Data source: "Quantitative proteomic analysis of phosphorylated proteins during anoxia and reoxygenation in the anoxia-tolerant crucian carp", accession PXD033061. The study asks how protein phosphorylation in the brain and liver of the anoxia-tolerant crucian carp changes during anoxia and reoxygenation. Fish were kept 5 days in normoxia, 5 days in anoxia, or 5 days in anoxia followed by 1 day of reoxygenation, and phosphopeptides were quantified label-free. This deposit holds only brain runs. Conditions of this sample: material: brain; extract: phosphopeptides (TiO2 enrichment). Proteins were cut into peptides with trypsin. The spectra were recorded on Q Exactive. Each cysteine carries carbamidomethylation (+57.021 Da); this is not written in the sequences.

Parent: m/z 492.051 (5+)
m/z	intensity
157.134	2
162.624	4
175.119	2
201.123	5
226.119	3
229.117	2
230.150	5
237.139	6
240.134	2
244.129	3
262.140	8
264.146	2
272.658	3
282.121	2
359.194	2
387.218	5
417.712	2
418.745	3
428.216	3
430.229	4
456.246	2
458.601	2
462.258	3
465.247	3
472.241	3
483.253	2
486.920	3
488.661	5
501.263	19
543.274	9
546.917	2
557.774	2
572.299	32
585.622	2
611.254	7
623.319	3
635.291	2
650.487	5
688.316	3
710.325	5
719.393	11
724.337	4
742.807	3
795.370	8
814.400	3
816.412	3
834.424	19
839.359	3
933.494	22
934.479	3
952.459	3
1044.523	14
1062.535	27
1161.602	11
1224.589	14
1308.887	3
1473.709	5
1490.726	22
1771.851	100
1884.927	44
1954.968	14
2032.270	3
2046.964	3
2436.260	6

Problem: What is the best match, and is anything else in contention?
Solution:
- TKEAAALGSHGNSAVEVDKETVDK (prob. 99%)

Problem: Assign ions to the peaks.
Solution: 1771.85 [y17] | 1884.93 [y18] | 572.30 [b6] | 1062.54 [y9] | 1490.73 [y14] | 933.49 [y8] | 834.42 [y7] | 501.26 [b5] | 1224.59 [b13] | 1044.52 [y9-H2O] | 719.39 [y6] | 1161.60 [y10] | 543.27 [y15 3+] | 262.14 [y2] | 1473.71 [y14-NH3] | 230.15 [b2] | 201.12 [int. TV] | 430.23 [b4] | 244.13 [y2-H2O] | 472.24 [int. EVDK] | 814.40 [y15 2+] | 462.26 [y4] | 816.41 [y7-H2O] | 282.12 [int. GSH] | 229.12 [int. VE] | 417.71 [y7 2+] | 359.19 [b3] | 483.25 [b5-H2O]